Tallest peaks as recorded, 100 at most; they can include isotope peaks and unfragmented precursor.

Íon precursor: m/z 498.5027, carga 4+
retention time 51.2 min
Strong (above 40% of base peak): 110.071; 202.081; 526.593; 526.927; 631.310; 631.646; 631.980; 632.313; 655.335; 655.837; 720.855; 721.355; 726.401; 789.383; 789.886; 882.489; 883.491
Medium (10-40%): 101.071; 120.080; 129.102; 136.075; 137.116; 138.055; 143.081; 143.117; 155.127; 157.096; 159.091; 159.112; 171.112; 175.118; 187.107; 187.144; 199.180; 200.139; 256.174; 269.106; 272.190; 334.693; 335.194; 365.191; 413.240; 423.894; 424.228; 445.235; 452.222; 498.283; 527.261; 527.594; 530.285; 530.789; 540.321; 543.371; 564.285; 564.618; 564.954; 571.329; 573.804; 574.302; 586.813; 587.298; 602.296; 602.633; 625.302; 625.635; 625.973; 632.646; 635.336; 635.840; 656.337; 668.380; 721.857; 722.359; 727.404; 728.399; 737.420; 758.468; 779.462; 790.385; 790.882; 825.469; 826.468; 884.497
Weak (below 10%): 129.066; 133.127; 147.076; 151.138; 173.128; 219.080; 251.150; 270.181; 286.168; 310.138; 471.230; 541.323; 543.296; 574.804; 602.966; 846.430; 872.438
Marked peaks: y1 at 175.118, y4 at 543.371, y4^2+ at 272.190, y7^2+ at 445.235, y9^2+ at 530.285, y10^2+ at 573.804, y11^2+ at 655.335, y12^2+ at 720.855, y13^2+ at 789.383, y13^3+ at 526.593, y14^3+ at 564.285, y15^3+ at 602.296, y16^3+ at 631.310, b2 at 187.107, y7-NH3 at 872.438, a2 at 159.112, int. NLH at 365.191, int. SNLH at 452.222, imm(H) at 110.071, imm(Y) at 136.075, y13^3+ M+1 at 526.927, y13^3+ M+2 at 527.261, y13^3+ M+3 at 527.594, y9^2+ M+1 at 530.789, y14^3+ M+1 at 564.618, y14^3+ M+2 at 564.954, y10^2+ M+1 at 574.302, y10^2+ M+2 at 574.804, y15^3+ M+1 at 602.633, y15^3+ M+2 at 602.966, y16^3+ M+1 at 631.646, y16^3+ M+2 at 631.980, y16^3+ M+3 at 632.313, y11^2+ M+1 at 655.837, y11^2+ M+2 at 656.337, y12^2+ M+1 at 721.355, y12^2+ M+2 at 721.857, y12^2+ M+3 at 722.359, y13^2+ M+1 at 789.886, y13^2+ M+2 at 790.385, y13^2+ M+3 at 790.882
Proposed peptide: VSNLHMYSAVC(cam)ADVIRR
Assignment confidence: 99%
Modifications: carbamidomethylation on C11; Bond coverage: 11 of 16; Source protein: Translation initiation factor eIF2B subunit epsilon (EIF2B5, Q13144); Precursor neutral mass: 1989.982 Da; Residues the ladder does not order: A9-V10, C11-D13, V14-R16

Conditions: Organism of origin: Homo sapiens. Experimental condition: extract: whole proteome; method: triplex SILAC (light/medium/heavy), basic reversed-phase fractionation, Q Exactive; silac mix: light lenalidomide 1 uM, medium lenalidomide 10 uM, heavy DMSO; fraction: 14. Cleaved with trypsin. Frag. method: HCD.